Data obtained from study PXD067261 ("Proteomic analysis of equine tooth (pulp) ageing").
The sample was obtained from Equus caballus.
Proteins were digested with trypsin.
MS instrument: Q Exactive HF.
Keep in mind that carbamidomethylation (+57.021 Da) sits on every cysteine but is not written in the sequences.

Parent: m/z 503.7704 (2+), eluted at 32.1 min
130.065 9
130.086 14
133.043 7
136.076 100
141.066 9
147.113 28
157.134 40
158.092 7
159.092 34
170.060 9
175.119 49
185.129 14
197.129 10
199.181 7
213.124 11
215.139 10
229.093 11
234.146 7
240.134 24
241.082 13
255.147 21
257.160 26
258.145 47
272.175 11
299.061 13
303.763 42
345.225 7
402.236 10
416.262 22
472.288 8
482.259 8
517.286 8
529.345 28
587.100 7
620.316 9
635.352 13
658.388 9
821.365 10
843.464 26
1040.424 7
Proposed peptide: YGQELAAVR (very strong, 99%)
PTMs: none | Calculated mass: 1005.5243 Da | Mass error: +1.9 ppm | Share of listed intensity explained: 37% | Bond coverage: 6 of 8 | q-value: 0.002 | Source protein: Nuclear mitotic apparatus protein 1 (NUMA1, A0A9L0S6T0) | Protein positions: 1486-1494 | Observed mass: 1005.526 Da
Fragment ions: 136.076 = imm Y, 158.092 = y1-NH3, 175.119 = y1, 257.160 = y2-NH3, 345.225 = y3, 416.262 = y4, 529.345 = y5, 658.388 = y6, 843.464 = y8